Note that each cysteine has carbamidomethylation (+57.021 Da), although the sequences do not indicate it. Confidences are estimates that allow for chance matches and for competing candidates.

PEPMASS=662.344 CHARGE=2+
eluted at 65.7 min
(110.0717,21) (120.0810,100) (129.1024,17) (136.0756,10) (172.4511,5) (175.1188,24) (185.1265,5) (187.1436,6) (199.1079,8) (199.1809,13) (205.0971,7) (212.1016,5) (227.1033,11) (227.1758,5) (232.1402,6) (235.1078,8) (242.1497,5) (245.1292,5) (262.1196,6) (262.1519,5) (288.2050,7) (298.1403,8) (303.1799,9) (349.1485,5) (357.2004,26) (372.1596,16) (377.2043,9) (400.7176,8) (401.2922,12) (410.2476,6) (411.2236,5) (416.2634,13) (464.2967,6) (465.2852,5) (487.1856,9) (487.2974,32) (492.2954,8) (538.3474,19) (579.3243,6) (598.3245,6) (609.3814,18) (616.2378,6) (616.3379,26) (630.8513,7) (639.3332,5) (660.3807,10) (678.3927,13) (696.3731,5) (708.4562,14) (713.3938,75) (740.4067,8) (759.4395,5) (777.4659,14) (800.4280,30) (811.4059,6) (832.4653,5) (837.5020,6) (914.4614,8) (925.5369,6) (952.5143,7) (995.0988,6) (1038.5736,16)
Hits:
1. [Gln->pyro-Glu]-QLM[Oxidation]DEVAHLLR - fairly confident, 90%
Mods: cyclisation to pyroglutamate on the N-terminus and oxidation on M3; Matched intensity: 21%; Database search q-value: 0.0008; Protein match: Receptor-type tyrosine-protein phosphatase N2 (Ptprn2, Q63475); Position in protein: 517-527; Order not fixed by the main ion series: Q1-M3
Labelled peaks:
m/z 110.0717: Imm-H
m/z 175.1188: y1
m/z 288.2050: y2
m/z 372.1596: b3
m/z 401.2922: y3
m/z 410.2476: y7-H2O²⁺
m/z 487.1856: b4
m/z 538.3474: y4
m/z 609.3814: y5
m/z 616.2378: b5
m/z 708.4562: y6
m/z 837.5020: y7
m/z 952.5143: y8
Probable co-eluting peptide: IGAIHSVVFGGFSPEALAGR (3+, m/z 662.36): y2 232.1402, b3 242.1497, y3 303.1799, y4 416.2634, y5 487.2974, b5 492.2954, b6 579.3243, b7 678.3927, y7 713.3938, b8 777.4659, y8 800.4280, b11 1038.5736

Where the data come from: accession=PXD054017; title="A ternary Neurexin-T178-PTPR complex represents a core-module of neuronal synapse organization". Species listed for the study: Mus musculus and Rattus norvegicus. Digestion was done with trypsin.